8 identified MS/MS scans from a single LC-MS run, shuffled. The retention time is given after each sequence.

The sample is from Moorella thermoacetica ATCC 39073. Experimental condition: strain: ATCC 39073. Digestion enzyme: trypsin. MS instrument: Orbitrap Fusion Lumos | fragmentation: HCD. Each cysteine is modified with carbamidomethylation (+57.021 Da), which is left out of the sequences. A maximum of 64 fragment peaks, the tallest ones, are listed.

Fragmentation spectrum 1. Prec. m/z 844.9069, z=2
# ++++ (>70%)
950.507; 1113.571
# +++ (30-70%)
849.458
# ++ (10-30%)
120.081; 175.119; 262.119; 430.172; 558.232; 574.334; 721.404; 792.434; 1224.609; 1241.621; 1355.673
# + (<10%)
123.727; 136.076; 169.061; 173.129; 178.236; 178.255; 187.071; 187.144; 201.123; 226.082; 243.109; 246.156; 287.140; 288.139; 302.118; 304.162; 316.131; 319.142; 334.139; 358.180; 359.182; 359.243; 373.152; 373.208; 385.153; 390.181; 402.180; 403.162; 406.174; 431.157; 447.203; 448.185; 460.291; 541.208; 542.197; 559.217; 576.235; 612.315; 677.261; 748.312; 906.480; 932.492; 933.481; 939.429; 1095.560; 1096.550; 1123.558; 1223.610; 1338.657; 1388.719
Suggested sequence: EGFNQYTGAFNTLAR
Confidence: 0.99
Peak identities:
m/z 175.119: y1
m/z 246.156: y2
m/z 359.243: y3
m/z 460.291: y4
m/z 574.334: y5
m/z 721.404: y6
m/z 792.434: y7
m/z 849.458: y8
m/z 950.507: y9
m/z 1113.571: y10
m/z 1241.621: y11
m/z 1355.673: y12
m/z 187.071: b2
m/z 334.139: b3
m/z 448.185: b4
m/z 576.235: b5
m/z 932.492: y9-H2O
m/z 933.481: y9-NH3
m/z 1095.560: y10-H2O
m/z 1096.550: y10-NH3
m/z 1223.610: y11-H2O
m/z 1224.609: y11-NH3
m/z 612.315: y11-H2O^2
m/z 1338.657: y12-NH3
m/z 169.061: b2-H2O
m/z 316.131: b3-H2O
m/z 430.172: b4-H2O
m/z 431.157: b4-NH3
m/z 558.232: b5-H2O
m/z 559.217: b5-NH3
m/z 243.109: int NQ
m/z 262.119: int FN
m/z 319.142: int GFN
m/z 390.181: int FNQ
m/z 406.174: int NQY
m/z 447.203: int GFNQ
m/z 120.081: imm F
m/z 136.076: imm Y
tR = 80.4 min

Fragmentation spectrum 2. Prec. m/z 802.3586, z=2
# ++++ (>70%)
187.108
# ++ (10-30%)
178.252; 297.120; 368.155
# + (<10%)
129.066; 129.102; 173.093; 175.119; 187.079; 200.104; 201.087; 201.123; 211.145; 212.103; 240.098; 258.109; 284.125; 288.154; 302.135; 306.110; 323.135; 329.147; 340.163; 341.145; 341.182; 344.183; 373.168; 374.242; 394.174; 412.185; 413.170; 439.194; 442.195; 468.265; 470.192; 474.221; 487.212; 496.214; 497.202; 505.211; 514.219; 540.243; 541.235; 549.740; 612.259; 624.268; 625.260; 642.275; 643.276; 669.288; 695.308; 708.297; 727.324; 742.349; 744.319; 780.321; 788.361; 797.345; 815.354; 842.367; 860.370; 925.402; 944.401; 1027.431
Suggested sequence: EQGAAGETAETAEATPA
Confidence: 0.99
Peak identities:
m/z 187.108: y2
m/z 288.154: y3
m/z 258.109: b2
m/z 514.219: b6
m/z 643.276: b7
m/z 744.319: b8
m/z 815.354: b9
m/z 944.401: b10
m/z 341.182: y4-H2O
m/z 240.098: b2-H2O
m/z 297.120: b3-H2O
m/z 368.155: b4-H2O
m/z 439.194: b5-H2O
m/z 496.214: b6-H2O
m/z 497.202: b6-NH3
m/z 625.260: b7-H2O
m/z 797.345: b9-H2O
m/z 1027.431: b11-H2O
m/z 129.066: int GA
m/z 173.093: int TA
m/z 200.104: int GAA
m/z 201.087: int AE
m/z 284.125: int ETA-H2O
m/z 302.135: int ETA
m/z 329.147: int AAGE
tR = 31.0 min

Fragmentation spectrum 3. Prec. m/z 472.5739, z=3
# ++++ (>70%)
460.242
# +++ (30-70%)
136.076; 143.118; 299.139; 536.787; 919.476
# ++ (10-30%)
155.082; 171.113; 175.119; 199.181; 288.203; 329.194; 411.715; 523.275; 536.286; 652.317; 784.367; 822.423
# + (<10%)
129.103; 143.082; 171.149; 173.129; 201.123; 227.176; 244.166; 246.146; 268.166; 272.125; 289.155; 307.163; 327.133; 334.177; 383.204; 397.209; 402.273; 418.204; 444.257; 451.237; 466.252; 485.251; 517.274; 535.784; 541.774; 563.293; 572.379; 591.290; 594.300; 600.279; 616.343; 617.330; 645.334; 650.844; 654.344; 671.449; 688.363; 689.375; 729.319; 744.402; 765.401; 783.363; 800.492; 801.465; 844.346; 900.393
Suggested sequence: AVYYPGLEGHPGR
Confidence: 0.99
Peak identities:
m/z 175.119: y1
m/z 329.194: y3
m/z 466.252: y4
m/z 523.275: y5
m/z 652.317: y6
m/z 765.401: y7
m/z 383.204: y7^2
m/z 822.423: y8
m/z 411.715: y8^2
m/z 919.476: y9
m/z 460.242: y9^2
m/z 541.774: y10^2
m/z 171.113: b2
m/z 334.177: b3
m/z 451.237: y9-H2O^2
m/z 143.118: a2
m/z 155.082: int PG
m/z 268.166: int PGL
m/z 299.139: int YY-CO
m/z 327.133: int YY
m/z 397.209: int PGLE
m/z 591.290: int PGLEGH
m/z 136.076: imm Y
Likely also present: AAEVAVALAK, 2+, precursor 471.78. Ions: b2 143.082, b3 272.125, y4 402.273, y6 572.379, y7 671.449, y8 800.492
tR = 36.2 min

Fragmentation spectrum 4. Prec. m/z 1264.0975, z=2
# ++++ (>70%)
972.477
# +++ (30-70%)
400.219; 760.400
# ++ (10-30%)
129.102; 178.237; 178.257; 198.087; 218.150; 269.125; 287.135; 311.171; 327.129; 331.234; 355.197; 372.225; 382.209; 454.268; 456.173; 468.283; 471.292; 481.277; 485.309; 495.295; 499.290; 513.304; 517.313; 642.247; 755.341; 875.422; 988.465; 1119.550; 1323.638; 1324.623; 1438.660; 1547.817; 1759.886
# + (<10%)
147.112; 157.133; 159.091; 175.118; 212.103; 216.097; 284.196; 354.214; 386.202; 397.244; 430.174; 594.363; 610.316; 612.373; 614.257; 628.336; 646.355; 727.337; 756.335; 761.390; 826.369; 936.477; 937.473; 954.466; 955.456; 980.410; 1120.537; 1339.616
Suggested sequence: IGGTALVENSM[Oxidation]DGFFPDNEWIAK
Confidence: 0.99
Peak identities:
m/z 147.112: y1
m/z 218.150: y2
m/z 331.234: y3
m/z 517.313: y4
m/z 646.355: y5
m/z 760.400: y6
m/z 875.422: y7
m/z 972.477: y8
m/z 1119.550: y9
m/z 1323.638: y11
m/z 1438.660: y12
m/z 400.219: b5
m/z 513.304: b6
m/z 612.373: b7
m/z 129.102: y1-H2O
m/z 954.466: y8-H2O
m/z 955.456: y8-NH3
m/z 311.171: b4-H2O
m/z 382.209: b5-H2O
m/z 495.295: b6-H2O
m/z 594.363: b7-H2O
m/z 372.225: a5
m/z 485.309: a6
m/z 198.087: int GGT-H2O
m/z 216.097: int GGT
m/z 284.196: int ALV
m/z 287.135: int GGTA
m/z 327.129: int PDN
m/z 430.174: int NEW
m/z 456.173: int PDNE
m/z 159.091: imm W
tR = 103.8 min

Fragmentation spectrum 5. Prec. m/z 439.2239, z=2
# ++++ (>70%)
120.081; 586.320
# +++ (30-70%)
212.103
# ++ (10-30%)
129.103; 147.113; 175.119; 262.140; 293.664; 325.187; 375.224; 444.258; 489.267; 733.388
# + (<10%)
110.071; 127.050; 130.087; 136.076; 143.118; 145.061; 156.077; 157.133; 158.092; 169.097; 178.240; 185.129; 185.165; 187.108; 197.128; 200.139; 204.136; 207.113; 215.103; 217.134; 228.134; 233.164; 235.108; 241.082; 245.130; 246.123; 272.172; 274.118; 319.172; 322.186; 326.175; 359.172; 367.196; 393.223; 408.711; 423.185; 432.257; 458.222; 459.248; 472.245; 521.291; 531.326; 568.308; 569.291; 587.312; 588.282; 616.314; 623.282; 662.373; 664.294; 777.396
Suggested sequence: GSFPNIDK
Confidence: 0.99
Peak identities:
m/z 147.113: y1
m/z 262.140: y2
m/z 375.224: y3
m/z 489.267: y4
m/z 586.320: y5
m/z 293.664: y5^2
m/z 733.388: y6
m/z 367.196: y6^2
m/z 145.061: b2
m/z 616.314: b6
m/z 129.103: y1-H2O
m/z 130.087: y1-NH3
m/z 472.245: y4-NH3
m/z 568.308: y5-H2O
m/z 569.291: y5-NH3
m/z 127.050: b2-H2O
m/z 274.118: b3-H2O
m/z 200.139: int NI-CO
m/z 207.113: int SF-CO
m/z 212.103: int PN
m/z 217.134: int FP-CO
m/z 228.134: int NI
m/z 235.108: int SF
m/z 245.130: int FP
m/z 325.187: int PNI
m/z 359.172: int FPN
m/z 120.081: imm F
Likely also present: VDMVIGSR, 2+, precursor 438.74. Ions: y1 175.119, b2 215.103, y3 319.172, y4 432.257, y5 531.326, y7 777.396
tR = 33.0 min

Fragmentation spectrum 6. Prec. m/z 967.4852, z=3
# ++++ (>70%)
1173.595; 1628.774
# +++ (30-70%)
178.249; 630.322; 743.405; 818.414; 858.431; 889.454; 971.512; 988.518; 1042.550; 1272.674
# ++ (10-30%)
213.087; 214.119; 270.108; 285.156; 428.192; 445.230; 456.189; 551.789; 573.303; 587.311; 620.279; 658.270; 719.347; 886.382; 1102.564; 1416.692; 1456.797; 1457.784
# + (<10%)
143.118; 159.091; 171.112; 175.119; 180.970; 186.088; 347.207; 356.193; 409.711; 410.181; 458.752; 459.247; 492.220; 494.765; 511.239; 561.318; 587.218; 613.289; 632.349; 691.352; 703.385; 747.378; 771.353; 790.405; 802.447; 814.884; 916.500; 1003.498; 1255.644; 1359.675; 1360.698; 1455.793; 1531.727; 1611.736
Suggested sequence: ADAPHQVVAVNAVPDGWMALDIGPETAR
Confidence: 0.99
Peak identities:
m/z 175.119: y1
m/z 347.207: y3
m/z 573.303: y5
m/z 630.322: y6
m/z 743.405: y7
m/z 858.431: y8
m/z 971.512: y9
m/z 1042.550: y10
m/z 1359.675: y12
m/z 1416.692: y13
m/z 1531.727: y14
m/z 1628.774: y15
m/z 814.884: y15^2
m/z 492.220: b5
m/z 620.279: b6
m/z 719.347: b7
m/z 818.414: b8
m/z 409.711: b8^2
m/z 889.454: b9
m/z 445.230: b9^2
m/z 988.518: b10
m/z 494.765: b10^2
m/z 1102.564: b11
m/z 551.789: b11^2
m/z 1173.595: b12
m/z 587.311: b12^2
m/z 1272.674: b13
m/z 613.289: y6-NH3
m/z 1611.736: y15-NH3
m/z 1255.644: b13-NH3
m/z 691.352: a7
m/z 143.118: int VA-CO
m/z 171.112: int VA
m/z 186.088: int NA
m/z 213.087: int PD
m/z 214.119: int VN
m/z 270.108: int PDG
m/z 285.156: int AVN
m/z 356.193: int AVNA
m/z 456.189: int PDGW
m/z 561.318: int PHQVV
m/z 632.349: int PHQVVA
m/z 658.270: int PDGWMA
m/z 159.091: imm W
tR = 98.3 min

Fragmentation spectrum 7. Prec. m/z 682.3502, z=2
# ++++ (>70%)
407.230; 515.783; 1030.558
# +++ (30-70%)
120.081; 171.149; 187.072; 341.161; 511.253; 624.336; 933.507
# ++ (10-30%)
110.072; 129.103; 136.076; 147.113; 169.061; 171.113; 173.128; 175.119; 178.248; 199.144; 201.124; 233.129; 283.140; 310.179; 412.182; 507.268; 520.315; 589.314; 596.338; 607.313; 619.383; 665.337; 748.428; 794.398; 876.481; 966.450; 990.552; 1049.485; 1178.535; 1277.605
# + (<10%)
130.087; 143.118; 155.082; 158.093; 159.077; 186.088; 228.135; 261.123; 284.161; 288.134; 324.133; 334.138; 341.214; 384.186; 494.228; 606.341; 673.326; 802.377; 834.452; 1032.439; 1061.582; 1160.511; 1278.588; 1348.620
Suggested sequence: EGFPGQEVLPYK
Confidence: 0.99
Peak identities:
m/z 147.113: y1
m/z 310.179: y2
m/z 407.230: y3
m/z 520.315: y4
m/z 619.383: y5
m/z 748.428: y6
m/z 876.481: y7
m/z 933.507: y8
m/z 1030.558: y9
m/z 515.783: y9^2
m/z 589.314: y10^2
m/z 187.072: b2
m/z 334.138: b3
m/z 129.103: y1-H2O
m/z 130.087: y1-NH3
m/z 507.268: y9-NH3^2
m/z 169.061: b2-H2O
m/z 159.077: a2
m/z 155.082: int PG
m/z 158.093: int GQ-CO
m/z 186.088: int GQ
m/z 233.129: int PY-CO
m/z 261.123: int PY
m/z 283.140: int PGQ
m/z 412.182: int PGQE
m/z 511.253: int PGQEV
m/z 624.336: int PGQEVL
m/z 120.081: imm F
m/z 136.076: imm Y
tR = 68.5 min

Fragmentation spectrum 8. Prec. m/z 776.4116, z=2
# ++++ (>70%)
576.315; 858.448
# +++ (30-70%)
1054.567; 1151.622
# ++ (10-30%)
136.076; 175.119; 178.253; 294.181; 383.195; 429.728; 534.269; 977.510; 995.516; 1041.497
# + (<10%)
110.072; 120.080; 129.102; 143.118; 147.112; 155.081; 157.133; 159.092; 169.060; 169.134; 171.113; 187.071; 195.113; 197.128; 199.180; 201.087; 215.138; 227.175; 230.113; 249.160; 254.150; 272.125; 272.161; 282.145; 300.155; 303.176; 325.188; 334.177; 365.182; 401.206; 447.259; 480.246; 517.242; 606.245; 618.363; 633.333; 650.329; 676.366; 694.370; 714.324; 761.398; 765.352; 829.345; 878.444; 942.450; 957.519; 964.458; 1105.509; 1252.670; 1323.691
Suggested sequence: EGLTPPVPGAVPFDR
Confidence: 0.99
Peak identities:
m/z 175.119: y1
m/z 534.269: y4
m/z 633.333: y5
m/z 761.398: y7
m/z 858.448: y8
m/z 429.728: y8^2
m/z 957.519: y9
m/z 1054.567: y10
m/z 1151.622: y11
m/z 576.315: y11^2
m/z 1252.670: y12
m/z 187.071: b2
m/z 300.155: b3
m/z 401.206: b4
m/z 694.370: b7
m/z 517.242: y4-NH3
m/z 169.060: b2-H2O
m/z 282.145: b3-H2O
m/z 383.195: b4-H2O
m/z 480.246: b5-H2O
m/z 676.366: b7-H2O
m/z 272.161: a3
m/z 143.118: int GL-CO
m/z 155.081: int PG
m/z 169.134: int PV-CO
m/z 171.113: int GL
m/z 195.113: int PP
m/z 197.128: int PV
m/z 215.138: int LT
m/z 254.150: int VPG
m/z 294.181: int PPV
m/z 325.188: int VPGA
m/z 120.080: imm F
tR = 77.4 min